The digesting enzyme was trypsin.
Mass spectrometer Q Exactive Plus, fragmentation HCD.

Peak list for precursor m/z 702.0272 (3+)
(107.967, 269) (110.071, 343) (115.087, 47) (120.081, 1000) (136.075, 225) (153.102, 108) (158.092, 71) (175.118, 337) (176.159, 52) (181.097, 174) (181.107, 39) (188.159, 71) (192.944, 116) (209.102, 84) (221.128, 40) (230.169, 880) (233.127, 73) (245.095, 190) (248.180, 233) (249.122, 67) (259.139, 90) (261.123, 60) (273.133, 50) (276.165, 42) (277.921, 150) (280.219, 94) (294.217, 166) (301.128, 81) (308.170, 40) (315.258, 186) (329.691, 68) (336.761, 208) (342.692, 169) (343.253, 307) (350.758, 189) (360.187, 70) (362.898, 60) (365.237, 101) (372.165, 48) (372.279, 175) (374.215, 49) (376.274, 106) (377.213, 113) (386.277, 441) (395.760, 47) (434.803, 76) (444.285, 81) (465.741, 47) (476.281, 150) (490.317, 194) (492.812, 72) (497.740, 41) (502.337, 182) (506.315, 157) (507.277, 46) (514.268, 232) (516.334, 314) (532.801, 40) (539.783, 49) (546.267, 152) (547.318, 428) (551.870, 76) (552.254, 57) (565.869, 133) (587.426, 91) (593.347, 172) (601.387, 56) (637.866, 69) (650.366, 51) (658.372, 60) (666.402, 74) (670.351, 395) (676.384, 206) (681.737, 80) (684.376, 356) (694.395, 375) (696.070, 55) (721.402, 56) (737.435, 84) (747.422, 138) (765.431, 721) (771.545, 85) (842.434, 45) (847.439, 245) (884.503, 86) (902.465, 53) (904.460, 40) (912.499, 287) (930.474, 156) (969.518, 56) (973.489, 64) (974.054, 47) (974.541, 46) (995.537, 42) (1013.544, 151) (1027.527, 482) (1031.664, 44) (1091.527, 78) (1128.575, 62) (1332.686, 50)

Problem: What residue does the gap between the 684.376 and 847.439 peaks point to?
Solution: Observed 163.063, residue mass 163.063, matched to tyrosine (Y).

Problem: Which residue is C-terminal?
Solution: R = arginine.

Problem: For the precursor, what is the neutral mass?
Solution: 2103.060 Da; that is (m/z − 1.00728) times 3.

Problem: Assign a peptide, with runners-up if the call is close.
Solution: (tmt)-IYSTAFTPM(ox)YHAVTTR
Assignment confidence: 0.99

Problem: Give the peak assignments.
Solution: 110.07 -> Imm-H; 120.08 -> Imm-F; 136.08 -> Imm-Y; 158.09 -> y1-NH3; 175.12 -> y1; 181.11 -> internal HA-CO; 209.10 -> internal HA; 221.13 -> internal FT-CO; 230.17 -> cleaved tag; 245.10 -> internal PM(ox); 249.12 -> internal FT; 259.14 -> y2-NH3; 273.13 -> internal YH-CO; 276.17 -> y2; 301.13 -> internal YH; 308.17 -> internal HAV; 315.26 -> a1; 342.69 -> y6++; 343.25 -> b1; 360.19 -> y3-NH3; 372.17 -> internal YHA; 377.21 -> y3; 465.74 -> y8-CH4SO++; 476.28 -> y4; 497.74 -> y8++; 506.32 -> b2; 514.27 -> y9-CH4SO++; 546.27 -> y9++; 547.32 -> y5; 593.35 -> b3; 666.40 -> a4; 676.38 -> b4-H2O; 684.38 -> y6; 694.40 -> b4; 737.44 -> a5; 747.42 -> b5-H2O; 765.43 -> b5; 847.44 -> y7; 884.50 -> a6; 912.50 -> b6; 930.47 -> y8-CH4SO; 995.54 -> b7-H2O; 1013.54 -> b7; 1027.53 -> y9-CH4SO; 1091.53 -> y9; 1128.58 -> y10-CH4SO

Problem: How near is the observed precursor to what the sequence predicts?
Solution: The mass error is -3.1 ppm, as the calculated m/z is 702.0293.